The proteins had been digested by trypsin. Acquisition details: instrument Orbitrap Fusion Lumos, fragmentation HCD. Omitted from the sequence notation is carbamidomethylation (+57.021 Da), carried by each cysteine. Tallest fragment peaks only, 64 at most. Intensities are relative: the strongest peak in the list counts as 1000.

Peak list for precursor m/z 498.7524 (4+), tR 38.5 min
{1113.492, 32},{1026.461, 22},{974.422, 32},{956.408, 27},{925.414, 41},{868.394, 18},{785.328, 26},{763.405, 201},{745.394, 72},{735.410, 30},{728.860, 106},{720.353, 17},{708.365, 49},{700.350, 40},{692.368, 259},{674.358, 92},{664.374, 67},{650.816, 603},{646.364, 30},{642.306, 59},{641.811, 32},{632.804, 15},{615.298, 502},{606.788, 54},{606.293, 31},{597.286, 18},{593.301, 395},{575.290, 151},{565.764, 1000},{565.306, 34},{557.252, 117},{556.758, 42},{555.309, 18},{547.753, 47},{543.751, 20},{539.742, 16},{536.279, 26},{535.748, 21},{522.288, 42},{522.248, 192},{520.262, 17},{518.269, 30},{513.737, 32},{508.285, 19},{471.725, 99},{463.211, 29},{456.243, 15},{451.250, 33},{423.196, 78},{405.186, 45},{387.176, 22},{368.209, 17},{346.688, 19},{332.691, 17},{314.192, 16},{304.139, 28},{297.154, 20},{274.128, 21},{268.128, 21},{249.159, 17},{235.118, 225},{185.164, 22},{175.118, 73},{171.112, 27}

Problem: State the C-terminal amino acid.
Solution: The residue is arginine (R).

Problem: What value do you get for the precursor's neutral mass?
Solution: 1990.980 Da [(m/z − 1.00728) × 4].

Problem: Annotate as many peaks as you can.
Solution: y1+ +R at 175.118, y7++ at 471.725, y8++ +T at 522.248, y9++ +S at 565.764, y10++ +V at 615.298, y11++ +A at 650.816, y12++ +V at 700.350, y13++ +G at 728.860, b2+ +HP at 235.118, b4+ +ST at 423.196, b5+ +I at 536.279, b6+ +G at 593.301, b6++ at 297.154, b7+ +V at 692.368, b7++ at 346.688, b8+ +A at 763.405, y2-NH3+ at 314.192, y3-NH3+ at 451.250, y4-NH3+ at 522.288, y5-NH3+ at 708.365, y6-NH3+ at 868.394, y7-NH3+ at 925.414, y7-NH3++ at 463.211, y8-NH3+ at 1026.461, y8-NH3++ at 513.737, y9-NH3+ at 1113.492, y9-H2O++ at 556.758, y9-NH3++ at 557.252, y10-H2O++ at 606.293, y10-NH3++ at 606.788, y11-H2O++ at 641.811, y11-NH3++ at 642.306, y13-NH3++ at 720.353, b3-H2O+ at 304.139, b4-H2O+ at 405.186, b5-H2O+ at 518.269, b6-H2O+ at 575.290, b7-H2O+ at 674.358, b8-H2O+ at 745.394, a5+ at 508.285, a6+ at 565.306, a7+ at 664.374, a8+ at 735.410, int(IG) at 171.112, int(PSTIG) at 456.243, int(PSTIGV) at 555.309

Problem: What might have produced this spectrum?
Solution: HPSTIGVAVSTGCWAHRR
Est. probability: 0.99

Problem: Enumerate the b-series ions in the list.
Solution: b2, b4, b5, b6, b7 and b8.

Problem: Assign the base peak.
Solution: m/z 565.764 is assigned as y9++, that is, the last 9 residues (STGCWAHRR), charge 2+.